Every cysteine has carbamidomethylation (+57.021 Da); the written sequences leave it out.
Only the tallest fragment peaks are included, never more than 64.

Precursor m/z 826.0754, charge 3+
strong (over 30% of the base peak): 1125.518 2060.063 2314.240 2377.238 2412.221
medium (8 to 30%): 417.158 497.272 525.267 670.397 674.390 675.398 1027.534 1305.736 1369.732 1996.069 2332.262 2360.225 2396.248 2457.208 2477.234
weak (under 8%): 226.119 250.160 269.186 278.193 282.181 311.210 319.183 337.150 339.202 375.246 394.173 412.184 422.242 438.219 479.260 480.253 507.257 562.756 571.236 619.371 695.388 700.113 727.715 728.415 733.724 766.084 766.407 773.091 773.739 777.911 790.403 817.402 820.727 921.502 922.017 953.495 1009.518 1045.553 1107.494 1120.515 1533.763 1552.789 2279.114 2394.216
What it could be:
  SR(+6.02)S(+79.97)PGPPQVDGTPTM(+15.99)SLER(+6.02)PPR(+6.02) [fairly high]
Explained intensity: 20%
Backbone bonds with an ion: 7 of 21
Protein match: Phosphoinositide 3-kinase adapter protein 1 (PIK3AP1, Q6ZUJ8)
Neutral mass: 2475.204 Da
Peak assignments: 278.193 [y2], 375.246 [y3], 269.186 [y4++], 1369.732 [y12], 953.495 [y17++], 2060.063 [y19], 250.160 [b2], 417.158 [b3], 571.236 [b5], 1107.494 [b10], 1305.736 [y12-CH4SO], 921.502 [y17-CH4SO++], 1996.069 [y19-CH4SO], 319.183 [b3-H3PO4], 1009.518 [b10-H3PO4]

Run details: The sample was sourced from Homo sapiens. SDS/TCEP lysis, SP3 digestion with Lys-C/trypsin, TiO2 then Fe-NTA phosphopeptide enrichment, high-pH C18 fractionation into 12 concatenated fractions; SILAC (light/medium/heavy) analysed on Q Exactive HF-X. Protein digestion was performed with trypsin. Which instrument? Q Exactive HF-X. Peaks come from MaxQuant's processed lists, in which most multiply charged fragments are given as 1+.